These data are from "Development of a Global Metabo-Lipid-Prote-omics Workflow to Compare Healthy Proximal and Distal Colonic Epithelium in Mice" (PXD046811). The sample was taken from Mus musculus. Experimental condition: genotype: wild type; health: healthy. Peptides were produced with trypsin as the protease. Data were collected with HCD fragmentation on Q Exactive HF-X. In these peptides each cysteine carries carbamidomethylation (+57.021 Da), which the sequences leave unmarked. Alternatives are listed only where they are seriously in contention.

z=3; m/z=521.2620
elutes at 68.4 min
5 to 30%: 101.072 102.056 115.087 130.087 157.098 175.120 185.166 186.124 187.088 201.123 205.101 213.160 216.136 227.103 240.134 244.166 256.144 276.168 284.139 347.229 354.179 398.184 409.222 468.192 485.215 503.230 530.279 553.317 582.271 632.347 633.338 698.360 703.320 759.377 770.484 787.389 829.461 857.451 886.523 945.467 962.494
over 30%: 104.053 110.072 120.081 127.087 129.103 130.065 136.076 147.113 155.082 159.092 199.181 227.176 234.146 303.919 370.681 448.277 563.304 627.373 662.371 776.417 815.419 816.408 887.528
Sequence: EKNMPWNVDTLSK
Confidence in the match: 0.99
Lower-ranked matches: none found
Molecular formula: C68H108N18O22S
Calculated monoisotopic mass: 1560.7606 Da
Error: +2.3 ppm
Bonds covered: 9 of 12
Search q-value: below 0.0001
Protein match: Hsp90 co-chaperone Cdc37 (Cdc37, Q61081)
Taxon: Mus musculus
Precursor neutral mass: 1560.764 Da
What each peak is:
102.056,a_1
104.053,immonium M
129.103,y_1-H2O
130.087,y_1-NH3
147.113,y_1
159.092,immonium W
216.136,y_2-H2O
234.146,y_2
240.134,b_2-H2O
347.229,y_3
354.179,b_3-H2O
398.184,internal PWN
448.277,y_4
485.215,b_4-H2O
503.230,b_4
530.279,y_9(2+)
563.304,y_5
582.271,b_5-H2O
662.371,y_6
776.417,y_7
945.467,y_8-NH3
962.494,y_8